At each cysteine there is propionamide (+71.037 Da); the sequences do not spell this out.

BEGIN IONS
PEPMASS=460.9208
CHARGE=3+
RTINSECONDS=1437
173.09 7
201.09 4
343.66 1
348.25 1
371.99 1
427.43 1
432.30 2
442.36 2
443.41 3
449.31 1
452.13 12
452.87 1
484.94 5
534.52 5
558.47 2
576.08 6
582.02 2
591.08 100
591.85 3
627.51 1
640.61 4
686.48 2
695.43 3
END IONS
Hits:
1) TVLVHGGGPSISEK, very likely
Mods: none | Molecular formula: C60H101N17O20 | Theoretical neutral mass: 1379.7409 Da | Precursor error: -0.2 ppm | Bonds covered: 4 of 13 | Neutral mass: 1379.741 Da | Order taken from the database: H5-K14
Assignments:
| m/z | ion |
|---|---|
| 173.09 | a2 |
| 201.09 | b2 |
| 484.94 | y10^2 |
| 534.52 | y11^2 |
| 582.02 | y12-H2O^2 |
| 591.08 | y12^2 |
| 640.61 | y13^2 |

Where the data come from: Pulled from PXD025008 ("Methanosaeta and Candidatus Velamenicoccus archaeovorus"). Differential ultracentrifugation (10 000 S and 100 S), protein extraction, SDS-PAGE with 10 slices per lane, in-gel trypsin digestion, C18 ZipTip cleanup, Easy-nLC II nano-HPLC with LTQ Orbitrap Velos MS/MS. Protease used: trypsin. Measured on LTQ Orbitrap Velos (CID). Fragment tolerance: 0.5 m/z.